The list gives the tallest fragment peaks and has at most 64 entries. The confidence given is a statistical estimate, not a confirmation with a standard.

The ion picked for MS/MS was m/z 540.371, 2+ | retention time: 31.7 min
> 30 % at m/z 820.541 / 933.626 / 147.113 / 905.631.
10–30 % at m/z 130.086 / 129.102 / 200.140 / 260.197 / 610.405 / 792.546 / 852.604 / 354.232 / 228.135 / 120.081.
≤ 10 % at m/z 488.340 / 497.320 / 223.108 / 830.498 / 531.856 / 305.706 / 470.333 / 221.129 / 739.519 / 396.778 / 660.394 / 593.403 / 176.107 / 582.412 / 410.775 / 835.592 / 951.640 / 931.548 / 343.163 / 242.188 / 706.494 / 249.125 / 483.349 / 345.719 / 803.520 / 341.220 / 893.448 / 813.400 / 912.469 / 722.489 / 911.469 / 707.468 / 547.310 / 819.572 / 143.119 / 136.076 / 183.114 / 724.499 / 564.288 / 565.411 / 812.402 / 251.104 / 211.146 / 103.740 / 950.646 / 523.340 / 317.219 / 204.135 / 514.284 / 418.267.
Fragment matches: 820.541 (b7); 933.626 (b8); 147.113 (y1); 905.631 (a8); 130.086 (y1-17); 129.102 (y1-18); 200.140 (a2); 260.197 (y2); 610.405 (b5); 792.546 (a7); 852.604 (y7); 354.232 (b6^2+); 228.135 (b2); 497.320 (b4); 531.856 (prec-17^2+); 305.706 (b5^2+); 470.333 (y4); 739.519 (y6); 582.412 (a5); 410.775 (b7^2+); 242.188 (y2-18); 483.349 (y8^2+); 345.719 (b6-17^2+); 803.520 (b7-17); 341.220 (b3); 722.489 (y6-17); 211.146 (IP internal)
Likeliest peptide: NLIRIPLIK
P(correct): 99%
Modifications: none
Chemical formula: C51H94N14O11
Calculated monoisotopic mass: 1078.7226 Da
Bonds covered: 8 of 8
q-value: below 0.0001
From protein: Small ribosomal subunit protein uS5 (rpsE, F0RF09)
Position in protein: 77-85
Protein's organism: Cellulophaga lytica
Precursor neutral mass: 1078.727 Da
Residues whose order the peaks leave open: none

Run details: The study covers Cellulophaga lytica and Pseudosulfitobacter pseudonitzschiae. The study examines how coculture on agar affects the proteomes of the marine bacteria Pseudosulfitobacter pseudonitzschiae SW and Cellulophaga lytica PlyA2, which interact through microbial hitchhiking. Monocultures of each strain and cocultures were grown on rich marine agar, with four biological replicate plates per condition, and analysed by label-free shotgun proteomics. Protein digestion was performed with trypsin. Spectra were acquired by HCD fragmentation; the instrument was Orbitrap Exploris 480.